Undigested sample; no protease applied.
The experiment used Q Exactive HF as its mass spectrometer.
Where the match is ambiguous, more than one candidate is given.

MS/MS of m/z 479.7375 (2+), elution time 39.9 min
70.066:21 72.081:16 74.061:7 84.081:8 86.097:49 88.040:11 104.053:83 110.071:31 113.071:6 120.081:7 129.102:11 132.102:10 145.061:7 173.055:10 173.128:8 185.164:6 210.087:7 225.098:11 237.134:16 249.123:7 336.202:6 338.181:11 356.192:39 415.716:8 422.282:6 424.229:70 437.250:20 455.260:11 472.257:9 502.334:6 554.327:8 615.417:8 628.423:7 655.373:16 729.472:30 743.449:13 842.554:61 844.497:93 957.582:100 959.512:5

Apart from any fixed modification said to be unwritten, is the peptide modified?
No, nothing to report.

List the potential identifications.
DGMTVVHSI
Conf.: 99%
Other possibilities: none found

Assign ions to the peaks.
132.102 [y1], 356.192 [y3], 455.260 [y4], 554.327 [y5], 655.373 [y6], 173.055 [b2], 338.181 [y3-H2O], 437.250 [y4-H2O], 88.040 [a1], 145.061 [a2], 336.202 [int. VVH], 72.081 [imm V], 74.061 [imm T], 86.097 [imm L/I], 104.053 [imm M], 110.071 [imm H]

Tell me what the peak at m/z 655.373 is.
The peak at m/z 655.373 is assigned to y6, which represents the last 6 residues (TVVHSI), charge 1+.

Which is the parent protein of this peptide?
Peptidyl-prolyl cis-trans isomerase C (PPIC, P45877), residues 168 to 176.

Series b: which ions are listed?
b2.